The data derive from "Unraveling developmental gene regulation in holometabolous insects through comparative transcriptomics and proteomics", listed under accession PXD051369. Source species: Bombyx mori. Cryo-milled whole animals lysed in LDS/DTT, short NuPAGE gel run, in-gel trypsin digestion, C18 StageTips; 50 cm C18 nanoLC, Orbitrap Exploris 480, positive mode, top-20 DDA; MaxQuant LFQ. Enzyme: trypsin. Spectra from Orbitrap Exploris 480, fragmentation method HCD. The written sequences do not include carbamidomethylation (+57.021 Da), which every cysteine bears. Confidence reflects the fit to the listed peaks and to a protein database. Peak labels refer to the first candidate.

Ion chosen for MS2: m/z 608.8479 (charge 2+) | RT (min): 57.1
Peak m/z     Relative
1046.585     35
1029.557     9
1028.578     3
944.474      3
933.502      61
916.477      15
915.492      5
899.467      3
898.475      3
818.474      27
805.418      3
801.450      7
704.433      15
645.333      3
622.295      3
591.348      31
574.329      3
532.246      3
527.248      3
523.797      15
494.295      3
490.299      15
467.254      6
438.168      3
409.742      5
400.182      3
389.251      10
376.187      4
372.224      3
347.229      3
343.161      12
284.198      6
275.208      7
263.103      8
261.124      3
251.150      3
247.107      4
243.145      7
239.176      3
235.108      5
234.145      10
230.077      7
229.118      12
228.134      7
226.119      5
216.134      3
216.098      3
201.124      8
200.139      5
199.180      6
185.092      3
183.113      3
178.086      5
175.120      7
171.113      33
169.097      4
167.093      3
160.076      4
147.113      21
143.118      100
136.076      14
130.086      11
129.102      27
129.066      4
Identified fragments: 147.113 = y1 +K, 275.208 = y2 +K, 389.251 = y3 +N, 490.299 = y4 +T, 591.348 = y5 +T, 704.433 = y6 +L, 818.474 = y7 +N, 409.742 = y7++, 933.502 = y8 +D, 467.254 = y8++, 1046.585 = y9 +I, 523.797 = y9++, 171.113 = b2 +GI, 284.198 = b3 +I, 129.102 = y1-H2O, 130.086 = y1-NH3, 372.224 = y3-NH3, 801.450 = y7-NH3, 915.492 = y8-H2O, 916.477 = y8-NH3, 1028.578 = y9-H2O, 1029.557 = y9-NH3, 143.118 = a2, 200.139 = NL-CO internal, 201.124 = ID-CO internal, 216.098 = TN internal, 228.134 = NL internal, 229.118 = ID internal, 230.077 = DN internal, 243.145 = NK internal, 343.161 = IDN internal
Putative peptide: GIIDNLTTNKK, probability 99%
Formula: C52H93N15O18; Error: -0.9 ppm; Matched intensity: 79%; Bonds covered: 9 of 10; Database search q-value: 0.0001; Observed mass: 1215.681 Da